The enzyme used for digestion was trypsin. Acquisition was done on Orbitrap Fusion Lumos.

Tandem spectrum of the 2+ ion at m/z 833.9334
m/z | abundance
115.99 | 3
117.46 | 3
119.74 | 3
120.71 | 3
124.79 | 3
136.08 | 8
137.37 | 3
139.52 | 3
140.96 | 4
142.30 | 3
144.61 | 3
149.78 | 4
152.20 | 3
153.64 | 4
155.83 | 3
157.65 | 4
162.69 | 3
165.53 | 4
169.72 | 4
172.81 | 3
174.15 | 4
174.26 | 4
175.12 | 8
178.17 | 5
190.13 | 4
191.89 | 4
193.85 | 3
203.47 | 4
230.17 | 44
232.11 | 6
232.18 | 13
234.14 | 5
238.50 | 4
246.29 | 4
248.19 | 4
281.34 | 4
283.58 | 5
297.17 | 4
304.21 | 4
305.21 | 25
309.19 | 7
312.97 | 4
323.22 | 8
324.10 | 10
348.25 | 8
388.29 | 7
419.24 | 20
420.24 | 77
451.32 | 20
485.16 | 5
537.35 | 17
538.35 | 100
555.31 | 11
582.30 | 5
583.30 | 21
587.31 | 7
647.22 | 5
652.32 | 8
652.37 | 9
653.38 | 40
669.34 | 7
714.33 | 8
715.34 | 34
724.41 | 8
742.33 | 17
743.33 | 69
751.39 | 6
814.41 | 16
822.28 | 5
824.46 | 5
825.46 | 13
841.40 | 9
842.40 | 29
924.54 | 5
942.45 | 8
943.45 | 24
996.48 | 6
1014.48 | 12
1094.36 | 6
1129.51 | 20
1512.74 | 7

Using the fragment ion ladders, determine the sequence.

The 2+ precursor ion, m/z 833.9334, has neutral mass 1665.852 Da.

The y-ion series, read from the C-terminus, with a start of 19.018 (water plus a proton):
y1 451.32: +432.30 = K(+304.21)
y2 538.35: +87.03 = S
y3 653.38: +115.03 = possibly D
y4 724.41: +71.03 = A
y5 825.46: +101.05 = T
Step from the last y ion to MH+: 841.40 = an open gap

Take a proton (1.007) as the start and read the b series from the N-terminus:
b1 420.24: +419.23 = D with the terminal +304.21
b2 583.30: +163.06 = Y
b3 743.33: +160.03 = C(+57.02)
b4 842.40: +99.07 = V
b5 943.45: +101.05 = T
b6 1014.48: +71.03 = A
b7 1129.51: +115.03 = possibly D
Mass difference, last b ion to MH+ minus H2O: 519.34 = possibly K(+304.21) + S

That gives (tmtpro)-DYC(cam)VTA<gap 115.03>SK(tmtpro); these steps do not settle the rest.

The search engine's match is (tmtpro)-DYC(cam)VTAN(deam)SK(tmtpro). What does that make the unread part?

- N(deam): calculated 115.027, observed 115.03
The peptide's calculated mass is 1665.853 Da.

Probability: 0.99
Ion assignments:
451.32  y1
538.35  y2
653.38  y3
724.41  y4
825.46  y5
420.24  b1
583.30  b2
743.33  b3
842.40  b4
943.45  b5
1014.48  b6
1129.51  b7
996.48  b6-H2O
555.31  a2
715.34  a3
814.41  a4
324.10  internal-YC(cam)
136.08  Imm-Y
305.21  intact tag